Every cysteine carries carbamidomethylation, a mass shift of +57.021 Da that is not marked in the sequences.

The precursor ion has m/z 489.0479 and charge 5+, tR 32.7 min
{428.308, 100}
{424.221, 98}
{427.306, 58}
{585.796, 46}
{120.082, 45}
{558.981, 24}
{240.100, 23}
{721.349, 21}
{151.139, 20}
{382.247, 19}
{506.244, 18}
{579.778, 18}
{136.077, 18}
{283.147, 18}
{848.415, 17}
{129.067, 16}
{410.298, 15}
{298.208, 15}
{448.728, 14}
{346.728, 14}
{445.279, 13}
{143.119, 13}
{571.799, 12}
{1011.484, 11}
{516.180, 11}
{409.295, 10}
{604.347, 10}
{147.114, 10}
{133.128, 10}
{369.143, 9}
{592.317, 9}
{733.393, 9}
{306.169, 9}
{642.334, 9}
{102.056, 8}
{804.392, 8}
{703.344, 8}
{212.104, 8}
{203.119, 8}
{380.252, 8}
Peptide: GRRPEHGGPPELFYDETEARK [90%]
PTMs: none; Formula: C106H161N33O34; Calculated mass: 2440.1884 Da; Organism: Homo sapiens; Observed mass: 2440.203 Da
Interpreted peaks: 102.056 -> immonium E | 120.082 -> immonium F | 136.077 -> immonium Y | 147.114 -> y1 | 212.104 -> internal-GGP | 283.147 -> b8^3 | 424.221 -> b8^2 | 506.244 -> y8^2 | 579.778 -> y9^2 | 585.796 -> b11^2 | 604.347 -> y5 | 642.334 -> b12^2 | 733.393 -> b6 | 848.415 -> y7 | 1011.484 -> y8

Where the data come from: Organism of origin: Homo sapiens. Proteolytic enzyme: trypsin. The method of fragmentation was HCD.